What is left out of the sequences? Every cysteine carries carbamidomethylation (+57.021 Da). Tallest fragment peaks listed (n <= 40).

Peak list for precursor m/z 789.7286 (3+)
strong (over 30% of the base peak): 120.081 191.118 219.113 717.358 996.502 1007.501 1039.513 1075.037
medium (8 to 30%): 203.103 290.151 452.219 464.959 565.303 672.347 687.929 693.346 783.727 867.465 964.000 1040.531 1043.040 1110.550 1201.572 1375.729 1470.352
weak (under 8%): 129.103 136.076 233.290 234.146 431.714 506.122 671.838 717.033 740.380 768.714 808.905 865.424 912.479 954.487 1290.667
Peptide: FAASGGFLHHM(+15.99)AGLSSSKLSMSK (99%)
Error: +5.4 ppm; Matched intensity: 71%; Bonds covered: 11 of 22; Protein match: Polymerase delta-interacting protein 3 (POLDIP3, Q9BY77); Protein positions: 201-223; Observed mass: 2366.164 Da; Residues whose order the peaks leave open: S4-L8, M11-L14, S16-K18, S20-M21, S22-K23
Marked peaks:
120.08 → immonium F
219.11 → b2
191.12 → a2
1075.04 → y21++
1039.51 → y20++
1007.50 → b10-H2O
1043.04 → y21-CH4SO++
290.15 → b3
452.22 → y4
1110.55 → y22++
783.73 → parent-H2O+++
565.30 → y5
867.47 → y8
693.35 → y20+++
808.91 → y15++
954.49 → y9
129.10 → y1-H2O
740.38 → y14++
671.84 → y13++
234.15 → y2

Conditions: The biological source of the sample is Homo sapiens. Digestion of the proteins employed trypsin. Peptides were fragmented with HCD.